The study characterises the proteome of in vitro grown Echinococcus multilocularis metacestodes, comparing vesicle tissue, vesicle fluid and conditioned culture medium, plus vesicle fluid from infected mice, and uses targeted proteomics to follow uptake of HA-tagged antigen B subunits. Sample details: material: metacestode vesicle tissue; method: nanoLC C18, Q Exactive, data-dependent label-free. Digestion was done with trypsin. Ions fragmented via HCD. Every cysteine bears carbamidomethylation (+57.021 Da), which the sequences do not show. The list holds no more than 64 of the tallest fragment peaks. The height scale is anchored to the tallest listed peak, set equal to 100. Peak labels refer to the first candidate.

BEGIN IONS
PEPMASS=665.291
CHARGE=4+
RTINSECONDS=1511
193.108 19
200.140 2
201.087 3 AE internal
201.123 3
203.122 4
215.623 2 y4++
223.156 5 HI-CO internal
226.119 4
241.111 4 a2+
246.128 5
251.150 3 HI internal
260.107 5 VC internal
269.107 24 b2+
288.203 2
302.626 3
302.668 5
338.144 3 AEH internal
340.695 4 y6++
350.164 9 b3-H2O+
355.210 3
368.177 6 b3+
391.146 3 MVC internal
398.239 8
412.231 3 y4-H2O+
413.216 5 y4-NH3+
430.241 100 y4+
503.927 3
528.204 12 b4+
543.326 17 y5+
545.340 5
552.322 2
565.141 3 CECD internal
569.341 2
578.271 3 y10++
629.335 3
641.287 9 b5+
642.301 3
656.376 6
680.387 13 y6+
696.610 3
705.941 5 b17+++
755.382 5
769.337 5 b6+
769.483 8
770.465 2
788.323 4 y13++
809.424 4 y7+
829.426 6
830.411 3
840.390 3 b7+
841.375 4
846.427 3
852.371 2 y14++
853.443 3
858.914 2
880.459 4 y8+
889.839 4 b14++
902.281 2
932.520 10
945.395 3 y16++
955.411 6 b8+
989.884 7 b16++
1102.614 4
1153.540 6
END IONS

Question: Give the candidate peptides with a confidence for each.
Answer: HMVCIQADKMCECDAEHIPTGR, 99%

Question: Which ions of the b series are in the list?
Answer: b2, b3, b4, b5, b6, b7, b8, b14, b16 and b17.